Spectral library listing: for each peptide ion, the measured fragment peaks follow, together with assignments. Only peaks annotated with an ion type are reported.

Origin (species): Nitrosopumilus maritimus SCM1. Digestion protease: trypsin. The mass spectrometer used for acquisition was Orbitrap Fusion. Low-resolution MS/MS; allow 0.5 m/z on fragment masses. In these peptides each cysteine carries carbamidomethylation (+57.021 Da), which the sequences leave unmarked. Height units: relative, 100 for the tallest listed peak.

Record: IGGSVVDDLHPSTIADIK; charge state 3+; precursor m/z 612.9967
> {147.07, 20} = y1
> {171.10, 25} = b2
> {228.12, 10} = b3
> {260.19, 48} = y2
> {297.14, 7} = b4-H2O
> {315.21, 13} = b4
> {446.26, 8} = y4
> {547.85, 8} = y10^2
> {580.28, 13} = b12-H2O^2
> {662.91, 12} = y12^2
> {712.40, 23} = y13^2
> {747.45, 7} = y7
> {761.96, 19} = y14^2
> {805.44, 8} = y15^2
> {833.97, 19} = y16^2
> {838.42, 10} = b9-H2O
> {844.54, 100} = y8
> {845.51, 38} = y8 M+1
> {853.48, 16} = y17-H2O^2
> {862.49, 70} = y17^2
> {981.59, 24} = y9
> {982.70, 7} = y9 M+1
> {1324.74, 13} = y12
> {1325.72, 9} = y12 M+1
Probability: 99%

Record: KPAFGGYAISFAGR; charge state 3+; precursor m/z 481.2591
> {120.20, 9} = imm F
> {136.14, 14} = imm Y
> {157.19, 4} = y1-H2O
> {175.16, 7} = y1
> {215.22, 4} = y2-NH3
> {226.24, 3} = b2
> {232.22, 6} = y2
> {279.26, 2} = b3-H2O
> {286.26, 6} = y3-NH3
> {297.26, 3} = b3
> {303.27, 25} = y3
> {450.36, 32} = y4
> {451.31, 10} = y4 M+1
> {519.38, 3} = y5-H2O
> {537.37, 100} = y5
> {538.34, 29} = y5 M+1
> {558.39, 10} = b6
> {559.34, 3} = b6 M+1
> {632.47, 2} = y6-H2O
> {650.44, 20} = y6
> {651.45, 7} = y6 M+1
> {721.45, 31} = y7 or b7
> {774.42, 3} = b8-H2O
> {792.48, 50} = b8
> {793.43, 28} = b8 M+1
> {905.54, 6} = b9
> {906.55, 4} = b9 M+1
Probability: 99%

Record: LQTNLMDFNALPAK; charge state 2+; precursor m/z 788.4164
> {129.12, 4} = y1-H2O
> {147.13, 10} = y1
> {214.19, 4} = a2
> {218.19, 8} = y2
> {225.16, 15} = b2-NH3
> {242.19, 49} = b2
> {297.19, 7} = y3-H2O
> {315.28, 100} = y3 or a3
> {343.24, 9} = b3
> {411.31, 4} = y4-NH3
> {428.34, 13} = y4
> {440.21, 9} = b4-NH3
> {457.24, 8} = b4
> {499.35, 6} = y5
> {542.27, 5} = a5
> {570.34, 9} = b5
> {608.39, 4} = y11-H2O^2
> {613.47, 7} = y6
> {722.92, 7} = y13-H2O^2
> {760.43, 18} = y7
> {761.47, 5} = y7 M+1
> {779.47, 6} = prec-H2O^2
> {875.49, 27} = y8
> {1006.58, 65} = y9
> {1007.57, 21} = y9 M+1
> {1119.65, 19} = y10
> {1130.56, 5} = b10-H2O
> {1131.59, 5} = b10-NH3
> {1148.58, 4} = b10
> {1233.70, 21} = y11
> {1234.65, 9} = y11 M+1
> {1317.71, 5} = y12-NH3
> {1334.73, 64} = y12
> {1335.73, 36} = y12 M+1
Probability: 99%

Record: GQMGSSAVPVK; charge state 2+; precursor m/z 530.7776
> {129.09, 27} = y1-H2O
> {147.13, 23} = y1
> {169.09, 48} = b2-NH3
> {186.10, 67} = b2
> {229.14, 7} = y2-NH3
> {246.17, 4} = y2
> {317.12, 5} = b3
> {325.30, 4} = y3-H2O
> {343.24, 100} = y3
> {357.17, 5} = b4-NH3
> {374.23, 4} = b4
> {442.28, 9} = y4
> {513.33, 13} = y5
> {600.40, 9} = y6
> {687.41, 11} = y7
> {726.42, 3} = y8-H2O
> {744.42, 50} = y8
> {875.53, 55} = y9
> {876.54, 32} = y9 M+1
Probability: 99%